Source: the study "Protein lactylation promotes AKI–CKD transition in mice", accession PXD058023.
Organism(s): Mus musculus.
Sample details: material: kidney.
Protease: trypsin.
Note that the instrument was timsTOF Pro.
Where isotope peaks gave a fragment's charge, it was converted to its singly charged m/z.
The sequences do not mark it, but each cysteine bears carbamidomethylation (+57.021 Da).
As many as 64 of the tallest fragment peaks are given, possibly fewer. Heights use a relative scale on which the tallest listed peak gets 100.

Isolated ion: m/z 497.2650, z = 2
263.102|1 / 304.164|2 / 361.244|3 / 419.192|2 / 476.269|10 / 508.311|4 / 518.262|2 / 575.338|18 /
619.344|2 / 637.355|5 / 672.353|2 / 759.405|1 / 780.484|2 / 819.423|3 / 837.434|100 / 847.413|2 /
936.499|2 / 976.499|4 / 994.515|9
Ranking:
- GVFDVDK(+86.04)K (90%)
Modified residues: hydroxyisobutyrylation on K7
Chemical formula: C45H72N10O15
Calculated monoisotopic mass: 992.5179 Da
Precursor error: -2.4 ppm
Bond coverage: 7 of 7
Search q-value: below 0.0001
Measured neutral mass: 992.515 Da
Residues whose order the peaks leave open: none
Fragment annotation: internal FD (263.102); b(3)+ (304.164); y(2)+ (361.244); b(4)+ (419.192); y(3)+ (476.269); b(5)+ (518.262); y(4)+ (575.338); y(5)-H2O+ (672.353); y(6)-H2O+ (819.423); y(6)+ (837.434); b(7)+ (847.413); y(7)+ (936.499)